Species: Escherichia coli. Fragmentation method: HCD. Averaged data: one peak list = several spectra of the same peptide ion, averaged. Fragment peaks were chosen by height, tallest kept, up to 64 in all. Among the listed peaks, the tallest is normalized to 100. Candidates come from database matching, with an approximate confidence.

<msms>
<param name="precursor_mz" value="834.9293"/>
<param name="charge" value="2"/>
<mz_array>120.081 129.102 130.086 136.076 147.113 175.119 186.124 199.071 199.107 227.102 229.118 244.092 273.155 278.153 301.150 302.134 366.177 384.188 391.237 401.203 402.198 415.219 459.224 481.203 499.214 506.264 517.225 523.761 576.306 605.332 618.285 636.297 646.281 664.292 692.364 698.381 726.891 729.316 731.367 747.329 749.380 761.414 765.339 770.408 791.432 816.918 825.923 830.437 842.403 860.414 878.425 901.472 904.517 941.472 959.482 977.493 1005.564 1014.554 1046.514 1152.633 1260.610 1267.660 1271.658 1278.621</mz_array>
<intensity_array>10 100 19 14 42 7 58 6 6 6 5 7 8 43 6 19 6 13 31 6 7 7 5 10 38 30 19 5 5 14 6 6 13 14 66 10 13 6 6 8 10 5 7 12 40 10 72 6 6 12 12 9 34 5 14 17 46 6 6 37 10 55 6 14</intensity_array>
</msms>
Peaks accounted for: 147.113 y1, 278.153 y2, 391.237 y3, 506.264 y4, 605.332 y5, 692.364 y6, 791.432 y7, 904.517 y8, 1005.564 y9, 1152.633 y10, 1267.660 y11, 698.381 y12^2, 726.891 y13^2, 770.408 y14^2, 402.198 b4, 517.225 b5, 664.292 b6, 765.339 b7, 878.425 b8, 977.493 b9, 1278.621 b12, 129.102 y1-H2O, 130.086 y1-NH3, 199.071 b2-H2O, 384.188 b4-H2O, 499.214 b5-H2O, 646.281 b6-H2O, 747.329 b7-H2O, 860.414 b8-H2O, 959.482 b9-H2O, 1046.514 b10-H2O, 523.761 b10-H2O^2, 1260.610 b12-H2O, 636.297 a6, 825.923 prec-H2O^2, 186.124 internal GK, 229.118 internal DL, 273.155 internal SGK, 301.150 internal GKD, 302.134 internal SVD, 401.203 internal VSVD, 415.219 internal SVDL, 459.224 internal VDLM, 120.081 F immonium
Rank 1: ESGKDFTLVSVDLMK [confident, 99%]
Modifications: none
Share of listed intensity explained: 87%
Source protein: Glutathione S-transferase GstA (gstA, P0A9D2)
Protein's organism: Escherichia coli